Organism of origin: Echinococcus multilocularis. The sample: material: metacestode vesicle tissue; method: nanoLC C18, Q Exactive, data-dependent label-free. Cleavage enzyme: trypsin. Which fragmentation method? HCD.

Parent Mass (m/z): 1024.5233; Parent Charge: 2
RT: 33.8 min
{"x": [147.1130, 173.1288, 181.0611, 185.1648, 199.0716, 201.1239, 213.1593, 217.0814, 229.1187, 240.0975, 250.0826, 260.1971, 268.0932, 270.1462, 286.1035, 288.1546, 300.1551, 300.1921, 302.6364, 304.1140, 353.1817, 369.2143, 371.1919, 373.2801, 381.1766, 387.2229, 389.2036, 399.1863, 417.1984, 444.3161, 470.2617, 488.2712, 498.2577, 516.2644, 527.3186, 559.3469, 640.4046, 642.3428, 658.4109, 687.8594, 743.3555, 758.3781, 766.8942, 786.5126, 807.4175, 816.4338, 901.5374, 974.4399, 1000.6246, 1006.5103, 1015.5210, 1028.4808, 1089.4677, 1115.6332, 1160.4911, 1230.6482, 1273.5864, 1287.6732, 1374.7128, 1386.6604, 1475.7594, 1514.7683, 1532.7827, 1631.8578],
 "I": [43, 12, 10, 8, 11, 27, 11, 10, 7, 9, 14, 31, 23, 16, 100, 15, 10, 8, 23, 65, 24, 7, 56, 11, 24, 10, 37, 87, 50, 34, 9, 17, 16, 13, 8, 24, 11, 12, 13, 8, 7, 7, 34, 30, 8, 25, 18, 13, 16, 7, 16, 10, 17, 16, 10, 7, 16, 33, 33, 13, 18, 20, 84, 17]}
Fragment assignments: y1 +K 147.1130, y2 +I 260.1971, y3 +L 373.2801, y4 +A 444.3161, y5 +D 559.3469, y6 +V 658.4109, y7 +K 786.5126, y8 +D 901.5374, y10 +DV 1115.6332, y11 +D 1230.6482, y12 +G 1287.6732, y13 +S 1374.7128, y13 2+ 687.8594, y14 +T 1475.7594, y15 +G 1532.7827, y15 2+ 766.8942, y16 +V 1631.8578, y16 2+ 816.4338, b2 +ES 217.0814, b3 +S 304.1140, b4 +L 417.1984, b5 +V 516.2644, y6-H2O 640.4046, y15-H2O 1514.7683, y15-NH3 2+ 758.3781, y16-H2O 2+ 807.4175, b2-H2O 199.0716, b3-H2O 286.1035, b4-H2O 399.1863, b5-H2O 498.2577, b8-H2O 743.3555, a4 389.2036, a5 488.2712, precursor-H2O 2+ 1015.5210, int SL-CO 173.1288, int LV-CO 185.1648, int SL 201.1239, int LV 213.1593, int SSL-H2O 270.1462, int SSL 288.1546, int DAL 300.1551, int SLV 300.1921, int SSLV 387.2229
Putative peptide: ESSLVGTSGDDVDKVDALIK - 0.99
Modifications: none; Elemental formula: C86H146N22O35; Theoretical neutral mass: 2047.0321 Da; Precursor error: -0.0 ppm; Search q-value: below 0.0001; Protein match: Spectrin alpha actinin (EmuJ_000151600, A0A087VZH0); Protein positions: 1427-1446; Species: Echinococcus multilocularis; Order taken from the database: E1-S2, D11-V12